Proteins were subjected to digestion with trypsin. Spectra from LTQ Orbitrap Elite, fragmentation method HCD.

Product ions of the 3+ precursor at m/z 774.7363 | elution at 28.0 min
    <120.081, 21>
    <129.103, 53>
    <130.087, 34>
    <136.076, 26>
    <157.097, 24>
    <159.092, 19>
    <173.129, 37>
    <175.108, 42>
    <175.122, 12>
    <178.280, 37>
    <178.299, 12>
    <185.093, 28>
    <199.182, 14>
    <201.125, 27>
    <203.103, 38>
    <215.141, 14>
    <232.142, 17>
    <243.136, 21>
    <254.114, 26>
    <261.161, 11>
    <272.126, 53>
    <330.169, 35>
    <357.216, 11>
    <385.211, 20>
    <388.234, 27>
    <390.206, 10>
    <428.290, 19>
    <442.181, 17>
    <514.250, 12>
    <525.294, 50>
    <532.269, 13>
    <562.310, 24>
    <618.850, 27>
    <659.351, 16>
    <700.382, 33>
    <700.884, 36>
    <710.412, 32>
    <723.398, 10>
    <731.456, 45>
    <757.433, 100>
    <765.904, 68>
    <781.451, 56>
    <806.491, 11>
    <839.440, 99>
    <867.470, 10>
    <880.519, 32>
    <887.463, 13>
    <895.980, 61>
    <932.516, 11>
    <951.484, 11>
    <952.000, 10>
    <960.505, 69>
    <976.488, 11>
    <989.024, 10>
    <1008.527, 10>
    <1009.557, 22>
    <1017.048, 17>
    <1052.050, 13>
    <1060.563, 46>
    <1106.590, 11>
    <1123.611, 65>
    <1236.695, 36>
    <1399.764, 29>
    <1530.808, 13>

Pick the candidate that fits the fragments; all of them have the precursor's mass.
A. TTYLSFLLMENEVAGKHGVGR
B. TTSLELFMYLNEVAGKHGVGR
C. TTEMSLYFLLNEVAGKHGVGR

TTSLELFMYLNEVAGKHGVGR, option B. Match counts for b and y ions: 12 for A, 23 for B and 14 for C.

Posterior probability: 99%
Labelled peaks: 175.122 [y1], 232.142 [y2], 388.234 [y4], 525.294 [y5], 710.412 [y7], 781.451 [y8], 880.519 [y9], 1009.557 [y10], 1123.611 [y11], 562.310 [y11 2+], 1236.695 [y12], 618.850 [y12 2+], 1399.764 [y13], 700.382 [y13 2+], 1530.808 [y14], 765.904 [y14 2+], 839.440 [y15 2+], 895.980 [y16 2+], 960.505 [y17 2+], 1017.048 [y18 2+], 1060.563 [y19 2+], 203.103 [b2], 532.269 [b5], 1106.590 [y11-NH3], 887.463 [y16-NH3 2+], 952.000 [y17-NH3 2+], 1008.527 [y18-NH3 2+], 1052.050 [y19-NH3 2+], 185.093 [b2-H2O], 272.126 [b3-H2O], 385.211 [b4-H2O], 514.250 [b5-H2O], 175.108 [a2], 129.103 [internal-GV-CO], 157.097 [internal-GV], 173.129 [internal-SL-CO], 201.125 [internal-SL], 215.141 [internal-LE-CO], 243.136 [internal-LE], 261.161 [internal-LF], 330.169 [internal-SLE], 390.206 [internal-ELF], 442.181 [internal-FMY], 120.081 [immonium F], 136.076 [immonium Y], 700.884 [y13 2+ isotope]